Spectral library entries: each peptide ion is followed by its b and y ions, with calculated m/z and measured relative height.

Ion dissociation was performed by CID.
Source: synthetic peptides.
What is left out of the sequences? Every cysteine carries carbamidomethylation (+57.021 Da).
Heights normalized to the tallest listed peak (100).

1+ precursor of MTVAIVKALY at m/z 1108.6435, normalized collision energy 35
403.201	3	b(4)
494.297	8	y(4)
516.285	7	b(5)
593.366	6	y(5)
615.353	9	b(6)
706.450	1	y(6)
743.448	7	b(7)
777.487	2	y(7)
814.486	60	b(8)
927.570	100	b(9)

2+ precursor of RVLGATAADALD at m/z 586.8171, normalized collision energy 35
247.129	8	y(2)
256.177	2	b(2)
299.687	2	b(6)^2
318.166	2	y(3)
369.261	4	b(3)
370.724	3	b(8)^2
428.238	8	b(9)^2
433.193	4	y(4)
463.756	89	b(10)^2
497.319	9	b(5)
504.230	11	y(5)
520.298	100	b(11)^2
575.267	6	y(6)
598.367	4	b(6)
669.404	11	b(7)
676.315	3	y(7)
740.441	8	b(8)
804.373	3	y(9)
855.468	10	b(9)
917.457	2	y(10)
926.505	55	b(10)

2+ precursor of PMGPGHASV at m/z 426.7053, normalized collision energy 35
205.118	15	y(2)
229.101	32	b(2)
276.155	6	y(3)
286.122	10	b(3)
289.131	30	b(6)^2
312.659	2	y(7)^2
324.650	34	b(7)^2
368.166	64	b(8)^2
378.179	4	y(8)^2
383.175	5	b(4)
413.214	4	y(4)
440.196	4	b(5)
470.236	2	y(5)
567.289	12	y(6)
577.255	26	b(6)
624.310	100	y(7)
648.292	22	b(7)
735.324	6	b(8)
755.350	18	y(8)

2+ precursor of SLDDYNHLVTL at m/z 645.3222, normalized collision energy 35
201.123	2	b(2)
233.150	40	y(2)
316.150	2	b(3)
431.177	2	b(4)
479.717	2	b(8)^2
529.251	7	b(9)^2
545.264	2	y(9)^2
579.775	43	b(10)^2
582.361	1	y(5)
594.241	1	b(5)
601.806	1	y(10)^2
696.404	3	y(6)
845.342	2	b(7)
859.467	2	y(7)
958.427	7	b(8)
974.494	3	y(8)
1057.495	100	b(9)
1089.521	9	y(9)
1158.543	6	b(10)

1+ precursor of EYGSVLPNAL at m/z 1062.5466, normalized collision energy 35
414.235	100	y(4)
527.319	41	y(5)
536.235	2	b(5)
626.387	2	y(6)
649.319	28	b(6)
713.419	3	y(7)
746.372	2	b(7)
770.441	10	y(8)
860.415	6	b(8)
931.452	40	b(9)
933.504	1	y(9)

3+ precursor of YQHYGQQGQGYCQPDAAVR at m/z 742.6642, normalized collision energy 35
274.187	3	y(2)
292.129	2	b(2)
314.674	4	y(6)^2
345.224	3	y(3)
416.262	13	y(4)
429.188	4	b(3)
453.199	2	b(7)^2
458.719	8	y(8)^2
481.709	3	b(8)^2
531.289	6	y(5)
540.251	4	y(9)^2
545.739	10	b(9)^2
568.761	5	y(10)^2
574.249	5	b(10)^2
592.251	6	b(4)
628.341	100	y(6)
632.791	3	y(11)^2
649.273	3	b(5)
655.781	12	b(11)^2
661.301	8	y(12)^2
725.331	13	y(13)^2
756.400	26	y(7)
777.331	11	b(6)
789.360	1	y(14)^2
799.826	52	b(13)^2
817.871	2	y(15)^2
848.352	2	b(14)^2
899.402	13	y(16)^2
905.390	17	b(7)
916.431	45	y(8)
941.384	4	b(16)^2
962.411	5	b(8)
967.932	10	y(17)^2
976.903	6	b(17)^2
1026.437	8	b(18)^2
1079.494	7	y(9)
1090.470	11	b(9)
1136.515	17	y(10)
1147.492	5	b(10)
1310.555	7	b(11)
1321.595	1	y(12)
1470.586	2	b(12)
1598.644	1	b(13)

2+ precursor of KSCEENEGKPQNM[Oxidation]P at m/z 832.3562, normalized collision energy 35
377.149	13	y(3)
505.208	11	y(4)
580.256	2	y(10)^2
602.260	77	y(5)
634.250	6	b(5)
644.285	8	b(11)^2
701.307	13	b(12)^2
748.293	11	b(6)
768.309	11	y(13)^2
774.825	79	b(13)^2
787.377	24	y(7)
877.336	26	b(7)
934.357	5	b(8)
1030.462	19	y(9)
1062.452	100	b(9)
1159.505	11	y(10)
1287.563	13	b(11)
1288.547	5	y(11)
1401.606	3	b(12)
1535.610	6	y(13)

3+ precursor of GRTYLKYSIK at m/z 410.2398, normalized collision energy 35
130.602	14	y(2)^2
147.113	16	y(1)
214.130	3	b(2)
255.650	7	y(4)^2
260.197	9	y(2)
296.166	1	b(5)^2
315.178	4	b(3)
319.697	10	y(5)^2
347.229	21	y(3)
360.214	4	b(6)^2
376.239	5	y(6)^2
441.745	27	b(7)^2
457.771	2	y(7)^2
478.241	35	b(4)
485.261	22	b(8)^2
508.295	2	y(8)^2
510.292	91	y(4)
541.803	28	b(9)^2
591.325	100	b(5)
638.387	23	y(5)
719.420	18	b(6)
751.471	2	y(6)
882.483	2	b(7)

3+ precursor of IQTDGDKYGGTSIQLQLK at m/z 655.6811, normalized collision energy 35
242.150	7	b(2)
343.198	1	b(3)
415.261	2	y(7)^2
501.340	3	y(4)
604.338	2	y(11)^2
612.281	10	b(12)^2
629.398	7	y(5)
630.273	3	b(6)
668.385	2	y(12)^2
732.852	2	b(14)^2
742.482	4	y(6)
754.409	8	y(14)^2
789.394	1	b(15)^2
811.923	10	y(15)^2
829.514	5	y(7)
853.423	18	b(16)^2
862.447	100	y(16)^2
909.965	3	b(17)^2
926.476	3	y(17)^2

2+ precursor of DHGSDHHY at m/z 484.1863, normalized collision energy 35
182.081	40	y(1)
253.093	60	b(2)
310.115	9	b(3)
319.140	23	y(2)
358.143	4	y(6)^2
393.649	66	b(7)^2
397.147	9	b(4)
426.673	100	y(7)^2
456.199	53	y(3)
512.174	55	b(5)
571.226	2	y(4)
649.232	23	b(6)
658.258	9	y(5)
715.279	45	y(6)
786.291	38	b(7)

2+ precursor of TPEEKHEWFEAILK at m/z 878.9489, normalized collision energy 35
260.197	4	y(2)
328.150	5	b(3)
373.281	4	y(3)
444.318	13	y(4)
457.193	18	b(4)
573.361	7	y(5)
585.288	30	b(5)
586.809	15	y(9)^2
592.772	2	b(9)^2
650.856	9	y(10)^2
657.293	6	b(10)^2
692.812	40	b(11)^2
715.377	38	y(11)^2
720.429	13	y(6)
722.347	3	b(6)
749.354	80	b(12)^2
779.899	41	y(12)^2
805.896	57	b(13)^2
828.425	10	y(13)^2
851.389	21	b(7)
906.508	26	y(7)
1035.551	30	y(8)
1037.469	13	b(8)
1172.610	100	y(9)
1184.537	8	b(9)
1300.705	18	y(10)
1313.580	13	b(10)
1384.617	8	b(11)
1429.747	13	y(11)
1497.701	22	b(12)
1558.790	4	y(12)
1610.785	3	b(13)

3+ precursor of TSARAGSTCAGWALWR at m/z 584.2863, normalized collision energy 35
175.119	4	y(1)
189.087	1	b(2)
244.135	5	b(5)^2
260.124	2	b(3)
272.646	1	b(6)^2
316.162	2	b(7)^2
361.198	48	y(2)
366.685	18	b(8)^2
394.714	4	y(6)^2
416.225	6	b(4)
430.232	10	y(7)^2
446.701	13	b(9)^2
474.282	57	y(3)
482.219	33	b(10)^2
487.262	6	b(5)
510.730	40	b(11)^2
544.284	7	b(6)
545.319	100	y(4)
560.771	15	y(9)^2
604.287	58	y(10)^2
631.316	18	b(7)
632.798	5	y(11)^2
639.288	57	b(13)^2
668.317	5	y(12)^2
695.830	60	b(14)^2
731.399	42	y(5)
732.363	26	b(8)
746.367	18	y(13)^2
781.886	17	y(14)^2
788.420	78	y(6)
825.402	9	y(15)^2
859.457	29	y(7)
892.394	8	b(9)
963.431	8	b(10)
1019.488	5	y(8)
1020.453	18	b(11)

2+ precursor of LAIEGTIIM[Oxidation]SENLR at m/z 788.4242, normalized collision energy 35
288.203	4	y(2)
298.213	3	b(3)
402.246	10	y(3)
427.255	7	b(4)
439.724	1	y(7)^2
484.277	2	b(5)
496.266	4	y(8)^2
531.289	8	y(4)
575.300	1	y(10)^2
585.324	11	b(6)
618.321	32	y(5)
639.822	10	y(11)^2
696.364	29	y(12)^2
698.408	23	b(7)
731.882	1	y(13)^2
765.356	49	y(6)
811.492	7	b(8)
878.440	100	y(7)
958.528	12	b(9)
991.524	27	y(8)
1045.560	4	b(10)
1092.572	13	y(9)
1149.593	37	y(10)
1174.602	5	b(11)
1278.636	11	y(11)
1288.645	4	b(12)
1401.729	6	b(13)

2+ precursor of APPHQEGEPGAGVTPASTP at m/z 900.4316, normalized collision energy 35
472.240	17	y(5)
531.267	1	b(5)
573.288	12	y(6)
614.291	3	b(13)^2
660.310	3	b(6)
664.815	2	b(14)^2
713.341	5	b(15)^2
717.331	1	b(7)
729.378	2	y(8)
748.860	17	b(16)^2
792.376	19	b(17)^2
816.387	3	y(17)^2
842.900	100	b(18)^2
846.374	49	b(8)
954.489	38	y(11)
1000.448	3	b(10)
1071.485	11	b(11)
1128.507	2	b(12)
1140.553	3	y(13)
1227.575	31	b(13)
1328.623	44	b(14)
1397.654	2	y(15)
1496.713	3	b(16)
1583.745	2	b(17)